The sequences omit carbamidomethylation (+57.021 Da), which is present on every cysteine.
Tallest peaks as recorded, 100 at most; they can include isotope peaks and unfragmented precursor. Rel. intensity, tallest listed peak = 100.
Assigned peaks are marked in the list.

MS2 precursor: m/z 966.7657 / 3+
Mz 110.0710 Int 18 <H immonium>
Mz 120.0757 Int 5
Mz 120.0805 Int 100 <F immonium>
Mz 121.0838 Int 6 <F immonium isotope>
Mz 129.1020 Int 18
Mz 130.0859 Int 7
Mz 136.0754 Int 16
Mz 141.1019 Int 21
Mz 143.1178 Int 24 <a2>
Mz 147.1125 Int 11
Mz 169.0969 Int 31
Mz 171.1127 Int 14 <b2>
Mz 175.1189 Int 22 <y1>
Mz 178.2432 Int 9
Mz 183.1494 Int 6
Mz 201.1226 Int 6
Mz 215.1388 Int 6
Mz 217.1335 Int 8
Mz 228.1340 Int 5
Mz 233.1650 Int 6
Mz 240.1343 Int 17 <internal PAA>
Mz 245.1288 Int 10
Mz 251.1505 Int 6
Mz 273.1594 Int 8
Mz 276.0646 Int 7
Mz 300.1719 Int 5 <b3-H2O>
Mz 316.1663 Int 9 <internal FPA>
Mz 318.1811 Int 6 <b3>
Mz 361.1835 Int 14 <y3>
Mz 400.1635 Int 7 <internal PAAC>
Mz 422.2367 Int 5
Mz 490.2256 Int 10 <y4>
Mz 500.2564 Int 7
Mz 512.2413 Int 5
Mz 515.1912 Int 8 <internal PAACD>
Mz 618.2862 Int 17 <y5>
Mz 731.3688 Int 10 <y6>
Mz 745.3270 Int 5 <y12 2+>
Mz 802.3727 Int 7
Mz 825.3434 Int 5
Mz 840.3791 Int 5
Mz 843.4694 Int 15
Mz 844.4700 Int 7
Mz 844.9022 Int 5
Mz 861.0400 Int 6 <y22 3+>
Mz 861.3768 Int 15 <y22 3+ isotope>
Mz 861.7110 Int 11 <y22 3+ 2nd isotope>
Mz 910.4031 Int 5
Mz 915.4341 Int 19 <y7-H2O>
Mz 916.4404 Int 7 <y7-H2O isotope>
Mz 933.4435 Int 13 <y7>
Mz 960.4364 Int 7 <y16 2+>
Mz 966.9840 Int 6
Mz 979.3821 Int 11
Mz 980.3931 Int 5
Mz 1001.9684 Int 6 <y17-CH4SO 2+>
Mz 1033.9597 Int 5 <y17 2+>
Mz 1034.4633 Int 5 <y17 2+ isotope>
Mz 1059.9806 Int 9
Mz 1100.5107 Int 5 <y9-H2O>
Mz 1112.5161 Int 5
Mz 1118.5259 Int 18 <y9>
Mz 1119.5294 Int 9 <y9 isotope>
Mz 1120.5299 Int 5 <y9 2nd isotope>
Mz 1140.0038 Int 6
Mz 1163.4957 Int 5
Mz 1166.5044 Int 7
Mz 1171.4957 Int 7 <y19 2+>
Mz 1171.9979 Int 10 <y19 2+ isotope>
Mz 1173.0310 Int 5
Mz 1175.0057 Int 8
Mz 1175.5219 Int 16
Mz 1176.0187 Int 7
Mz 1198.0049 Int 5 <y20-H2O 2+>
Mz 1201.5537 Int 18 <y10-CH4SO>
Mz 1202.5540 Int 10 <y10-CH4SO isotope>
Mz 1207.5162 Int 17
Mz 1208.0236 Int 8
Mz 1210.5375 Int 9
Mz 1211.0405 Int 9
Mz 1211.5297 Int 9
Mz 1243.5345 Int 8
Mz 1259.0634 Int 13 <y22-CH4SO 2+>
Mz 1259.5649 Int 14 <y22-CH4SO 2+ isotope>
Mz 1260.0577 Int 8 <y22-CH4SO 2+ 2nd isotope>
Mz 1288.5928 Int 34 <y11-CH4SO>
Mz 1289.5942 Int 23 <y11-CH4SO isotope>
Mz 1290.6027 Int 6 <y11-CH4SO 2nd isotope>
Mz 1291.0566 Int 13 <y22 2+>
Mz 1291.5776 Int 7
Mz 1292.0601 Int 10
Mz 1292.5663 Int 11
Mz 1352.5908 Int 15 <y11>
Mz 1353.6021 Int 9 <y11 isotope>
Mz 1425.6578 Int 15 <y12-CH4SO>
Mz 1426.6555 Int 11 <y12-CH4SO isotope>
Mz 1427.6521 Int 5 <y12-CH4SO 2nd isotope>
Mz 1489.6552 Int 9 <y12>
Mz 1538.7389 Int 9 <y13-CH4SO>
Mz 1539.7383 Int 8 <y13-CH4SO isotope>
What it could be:
* GIFPAACDFTTDLHSM[+15.9949]GQW[+15.9949]IQEGER | fairly high
Molecular formula: C125H184N34O42S2 | Monoisotopic mass: 2897.2749 Da | Error: +0.1 ppm | Explained intensity: 61% | Bonds covered: 14 of 24 | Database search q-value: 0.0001 | Protein: Glucose-6-phosphate isomerase (pgi, A0A2G9IE43) | Species: Prevotella intermedia | Precursor neutral mass: 2897.275 Da | Residues the ladder does not order: G1-I2, P4-A6, C7-D8, T10-L13, S15-M16, G17-Q18, G23-E24

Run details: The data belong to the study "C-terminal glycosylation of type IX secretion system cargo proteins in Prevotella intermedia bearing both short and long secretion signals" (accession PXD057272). Sample species: Prevotella intermedia ATCC 25611 = DSM 20706. The sample: strain: ATCC 25611; medium: brain-heart infusion and tryptic soy broth with hemin, vitamin K and cysteine; time: 24 h growth. Enzyme: trypsin. The peptides were measured on Orbitrap Fusion Lumos.